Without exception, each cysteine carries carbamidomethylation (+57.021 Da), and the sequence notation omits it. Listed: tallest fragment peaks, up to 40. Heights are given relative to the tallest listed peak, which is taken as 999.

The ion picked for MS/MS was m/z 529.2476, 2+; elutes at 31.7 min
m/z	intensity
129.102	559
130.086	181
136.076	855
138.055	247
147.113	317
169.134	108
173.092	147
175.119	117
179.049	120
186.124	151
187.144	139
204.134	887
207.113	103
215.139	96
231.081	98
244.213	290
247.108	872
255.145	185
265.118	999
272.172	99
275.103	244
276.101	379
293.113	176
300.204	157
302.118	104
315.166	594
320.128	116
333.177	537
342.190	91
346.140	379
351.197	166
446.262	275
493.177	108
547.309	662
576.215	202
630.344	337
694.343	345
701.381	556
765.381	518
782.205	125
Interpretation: EYAM[Oxidation]TIEGK
Probability correct: 99%
Other contenders: none
Modifications: oxidation on M4
Monoisotopic mass: 1056.4798 Da
Precursor mass error: +0.8 ppm
Explained intensity: 72%
Neutral mass: 1056.481 Da
Annotation: [(129.102, "y1-H2O"), (130.086, "y1-NH3"), (136.076, "immonium Y"), (147.113, "y1"), (186.124, "y2-H2O"), (187.144, "internal-TI-CO"), (204.134, "y2"), (215.139, "internal-TI"), (265.118, "a2"), (275.103, "b2-H2O"), (293.113, "b2"), (302.118, "internal-AM[Oxidation]T-H2O"), (315.166, "y3-H2O"), (320.128, "internal-AM[Oxidation]T"), (333.177, "y3"), (346.140, "b3-H2O"), (446.262, "y4"), (493.177, "b4-H2O"), (547.309, "y5"), (630.344, "y6-CH4SO"), (694.343, "y6"), (701.381, "y7-CH4SO"), (765.381, "y7")]

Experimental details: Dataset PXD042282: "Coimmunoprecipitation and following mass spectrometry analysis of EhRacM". Taxon: Entamoeba histolytica HM-1:IMSS. Conditions of this sample: strain: HM-1:IMSS; material: trophozoites; genotype: HA-EhRacM overexpression; treatment: DSP crosslinking; medium: BIS medium; extract: anti-HA co-immunoprecipitation eluate. Digestion of the proteins employed trypsin. MS instrument: Orbitrap Fusion Lumos.